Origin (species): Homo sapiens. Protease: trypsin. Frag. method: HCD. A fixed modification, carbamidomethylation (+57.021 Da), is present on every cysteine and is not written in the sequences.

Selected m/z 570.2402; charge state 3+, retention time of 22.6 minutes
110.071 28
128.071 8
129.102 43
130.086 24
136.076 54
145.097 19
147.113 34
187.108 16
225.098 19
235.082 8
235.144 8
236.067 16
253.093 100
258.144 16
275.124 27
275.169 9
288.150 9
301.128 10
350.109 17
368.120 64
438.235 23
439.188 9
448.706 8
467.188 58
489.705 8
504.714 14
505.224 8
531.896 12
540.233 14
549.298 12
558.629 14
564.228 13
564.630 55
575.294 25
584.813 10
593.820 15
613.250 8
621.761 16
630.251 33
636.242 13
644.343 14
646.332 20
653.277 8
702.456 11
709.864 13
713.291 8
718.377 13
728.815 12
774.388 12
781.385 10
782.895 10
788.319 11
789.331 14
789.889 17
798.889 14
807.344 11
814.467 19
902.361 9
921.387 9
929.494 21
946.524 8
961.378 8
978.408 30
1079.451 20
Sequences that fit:
1. DHDVYTGN(deam)CAHYQK (99%)
Modifications: deamidation on N8
Formula: C72H101N21O26S
Monoisotopic mass: 1707.6947 Da
From protein: Angiopoietin-related protein 2 (ANGPTL2, Q9UKU9)
Position in protein: 422-435
Organism: Homo sapiens
Order taken from the database: N8-C9
Explained peaks:
110.071 28 H immonium
128.071 8 ?
129.102 43 y1-H2O
130.086 24 y1-NH3
136.076 54 Y immonium
145.097 19 ?
147.113 34 y1
187.108 16 ?
225.098 19 a2
235.082 8 b2-H2O
235.144 8 ?
236.067 16 ?
253.093 100 b2
258.144 16 y2-NH3
275.124 27 ?
275.169 9 y2
288.150 9 y4 2+
301.128 10 internal-HY
350.109 17 b3-H2O
368.120 64 b3
438.235 23 y3
439.188 9 ?
448.706 8 ?
467.188 58 b4
489.705 8 y8 2+
504.714 14 ?
505.224 8 ?
531.896 12 y13 3+
540.233 14 y9 2+
549.298 12 ?
558.629 14 ?
564.228 13 p-H2O 3+
564.630 55 ?
575.294 25 y4
584.813 10 ?
593.820 15 ?
613.250 8 y10-NH3 2+
621.761 16 y10 2+
630.251 33 b5
636.242 13 b11 2+
644.343 14 ?
646.332 20 y5
653.277 8 ?
702.456 11 ?
709.864 13 ?
713.291 8 b6-H2O
718.377 13 ?
728.815 12 y12 2+
774.388 12 ?
781.385 10 ?
782.895 10 ?
788.319 11 b7
789.331 14 y6-NH3
789.889 17 ?
798.889 14 ?
807.344 11 ?
814.467 19 ?
902.361 9 ?
921.387 9 y7
929.494 21 ?
946.524 8 ?
961.378 8 y8-NH3
978.408 30 y8
1079.451 20 y9